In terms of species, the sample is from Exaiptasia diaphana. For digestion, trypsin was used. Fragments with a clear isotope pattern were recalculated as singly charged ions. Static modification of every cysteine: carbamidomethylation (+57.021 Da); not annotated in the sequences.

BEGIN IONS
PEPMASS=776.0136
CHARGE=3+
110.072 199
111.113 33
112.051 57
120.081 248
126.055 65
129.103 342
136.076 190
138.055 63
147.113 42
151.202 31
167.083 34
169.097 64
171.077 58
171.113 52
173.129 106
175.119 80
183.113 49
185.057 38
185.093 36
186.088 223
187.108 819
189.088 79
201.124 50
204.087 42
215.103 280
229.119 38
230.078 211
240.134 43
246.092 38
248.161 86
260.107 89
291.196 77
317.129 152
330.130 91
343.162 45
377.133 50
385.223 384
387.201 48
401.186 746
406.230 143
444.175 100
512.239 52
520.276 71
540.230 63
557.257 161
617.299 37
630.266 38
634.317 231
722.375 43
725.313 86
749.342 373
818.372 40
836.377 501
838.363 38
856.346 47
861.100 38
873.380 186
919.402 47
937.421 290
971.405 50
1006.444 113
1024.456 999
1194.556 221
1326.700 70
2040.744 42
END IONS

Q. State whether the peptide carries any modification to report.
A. The answer is no.

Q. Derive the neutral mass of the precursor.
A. The value is 2325.019 Da, the product of (m/z − 1.00728) and 3.

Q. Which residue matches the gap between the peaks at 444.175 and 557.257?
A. Gap: 113.082 | Match: leucine or isoleucine (L/I) | Residue mass: 113.084

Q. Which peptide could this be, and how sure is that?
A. DVDNLANMMQGLSTSDNNSATK
Probability correct: 99%
Next best: none

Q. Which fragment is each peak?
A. 1024.46 is y10, 187.11 is a2, 836.38 is y8, 749.34 is y7, 129.10 is y1-H2O, 937.42 is y9, 215.10 is b2, 634.32 is y6, 186.09 is int(AN), 1194.56 is y12, 230.08 is int(DN), 873.38 is b8, 557.26 is b5, 317.13 is int(ANM), 406.23 is y4, 1006.44 is y10-H2O, 173.13 is int(LS-CO), 444.18 is b4, 330.13 is b3, 260.11 is int(MQ), 248.16 is y2, 725.31 is b7-NH3, 189.09 is int(ST), 520.28 is y5, 540.23 is b5-NH3, 171.08 is int(ST-H2O), 171.11 is int(GL), 201.12 is int(LS), 377.13 is int(NMM), 183.11 is int(LS-H2O), 856.35 is b8-NH3, 343.16 is int(DNL), 147.11 is y1, 818.37 is y8-H2O, 246.09 is int(NM)

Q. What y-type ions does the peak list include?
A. y1, y2, y4, y5, y6, y7, y8, y9, y10 and y12.

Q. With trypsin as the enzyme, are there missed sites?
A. No.

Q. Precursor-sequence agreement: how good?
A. Computed m/z 776.0144, giving -1.0 ppm error.